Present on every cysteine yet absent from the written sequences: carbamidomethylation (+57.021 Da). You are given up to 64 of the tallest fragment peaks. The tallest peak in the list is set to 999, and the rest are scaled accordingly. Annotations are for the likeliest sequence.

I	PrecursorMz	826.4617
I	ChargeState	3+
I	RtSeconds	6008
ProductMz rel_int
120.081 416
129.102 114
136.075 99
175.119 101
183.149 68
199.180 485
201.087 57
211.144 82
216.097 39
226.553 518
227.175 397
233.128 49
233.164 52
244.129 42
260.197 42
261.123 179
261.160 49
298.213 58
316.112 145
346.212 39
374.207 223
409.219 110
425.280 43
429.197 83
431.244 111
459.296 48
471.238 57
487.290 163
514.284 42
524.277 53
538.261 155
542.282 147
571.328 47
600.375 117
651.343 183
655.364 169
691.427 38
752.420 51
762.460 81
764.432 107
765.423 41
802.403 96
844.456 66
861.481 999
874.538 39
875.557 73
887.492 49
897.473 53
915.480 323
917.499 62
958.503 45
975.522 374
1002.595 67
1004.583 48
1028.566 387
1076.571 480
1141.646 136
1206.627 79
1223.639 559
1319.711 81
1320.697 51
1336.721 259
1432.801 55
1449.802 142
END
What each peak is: y1 +R 175.119, y3 +AY 409.219, y4 +E 538.261, y5 +I 651.343, y6 +L 764.432, y7 +P 861.481, y7²⁺ 431.244, y8 +N 975.522, y9 +T 1076.571, y10 +F 1223.639, y11 +L 1336.721, y12 +I 1449.802, b2 +IL 227.175, b3 +A 298.213, b5 +ED 542.282, b6 +L 655.364, b7 +P 752.420, b8 +Y 915.480, b9 +I 1028.566, b10 +I 1141.646, y4-NH3²⁺ 261.123, y6-NH3²⁺ 374.207, y7-NH3 844.456, y8-NH3 958.503, b8-H2O 897.473, a2 199.180, a5 514.284, a8 887.492, int(LP-CO) 183.149, int(AE) 201.087, int(LP) 211.144, int(TN) 216.097, int(LF-CO) 233.164, int(LF) 261.160, int(AED) 316.112, int(LAED) 429.197, int(LPYI) 487.290, int(PYIIL) 600.375, imm F 120.081, imm Y 136.075
Top hit: ILAEDLPYIILFTNPLIEAYR [secure]
Elemental formula: C119H185N25O32; Calculated mass: 2476.3617 Da; Intensity explained: 81%; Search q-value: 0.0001; Source protein: ABC-type dipeptide transport system, periplasmic component (Ferpe_1462, H9UDD8); Species: Fervidobacterium pennivorans; Order not fixed by the main ion series: E4-D5, A19-Y20

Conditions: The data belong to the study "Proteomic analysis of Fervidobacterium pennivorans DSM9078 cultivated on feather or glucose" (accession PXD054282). Origin (species): Fervidobacterium pennivorans DSM 9078. Sample conditions: strain: DSM 9078; genome: CP003260. The sample was digested using trypsin. Recorded on Orbitrap Exploris 480.